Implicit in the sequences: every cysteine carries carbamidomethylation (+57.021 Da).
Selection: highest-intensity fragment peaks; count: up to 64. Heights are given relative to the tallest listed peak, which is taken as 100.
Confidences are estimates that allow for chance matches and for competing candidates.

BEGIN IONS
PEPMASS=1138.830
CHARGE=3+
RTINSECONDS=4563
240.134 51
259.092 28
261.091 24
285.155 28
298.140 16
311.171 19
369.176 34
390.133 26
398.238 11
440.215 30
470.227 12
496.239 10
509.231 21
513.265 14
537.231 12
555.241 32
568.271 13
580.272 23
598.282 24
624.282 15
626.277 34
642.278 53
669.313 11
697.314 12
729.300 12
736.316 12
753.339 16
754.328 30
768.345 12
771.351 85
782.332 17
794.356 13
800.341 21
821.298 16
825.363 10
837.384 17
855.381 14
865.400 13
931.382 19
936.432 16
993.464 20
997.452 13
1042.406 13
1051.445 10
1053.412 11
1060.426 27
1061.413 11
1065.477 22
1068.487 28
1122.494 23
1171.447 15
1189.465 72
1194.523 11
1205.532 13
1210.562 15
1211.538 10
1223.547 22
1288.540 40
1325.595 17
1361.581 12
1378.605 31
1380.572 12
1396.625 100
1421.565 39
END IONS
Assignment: GLNLDEEPEAAADAPAAAEGTPAAETGDSAMEEVD (90%)
PTMs: none; Formula: C139H216N36O62S; Explained intensity: 48%; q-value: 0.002; Protein: Histidine kinase/HSP90-like ATPase domain-containing protein (SMACR_04445, A0A8S8ZWW4); Taxon: Sordaria macrospora; Precursor neutral mass: 3413.468 Da; Peptide ends: one end was not made by the enzyme
Explained peaks:
240.134	int. APA
285.155	b3+
298.140	int. PEA
311.171	int. APAA
369.176	int. PEAA
390.133	int. MEE
398.238	b4+
440.215	int. PEAAA
470.227	int. PAAET
496.239	b5-NH3+
513.265	b5+
555.241	int. PEAAAD
753.339	b7-H2O+
754.328	b7-NH3+
771.351	b7+
997.452	b9+
1051.445	b10-NH3+
1053.412	y10+
1068.487	b10+
1122.494	b11-NH3+
1210.562	b12+
1325.595	b13+
1378.605	b14-H2O+
1396.625	b14+
1421.565	y14+

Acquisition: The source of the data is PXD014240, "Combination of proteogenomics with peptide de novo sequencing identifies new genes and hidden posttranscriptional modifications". Organism(s): Sordaria macrospora. The protease here was trypsin.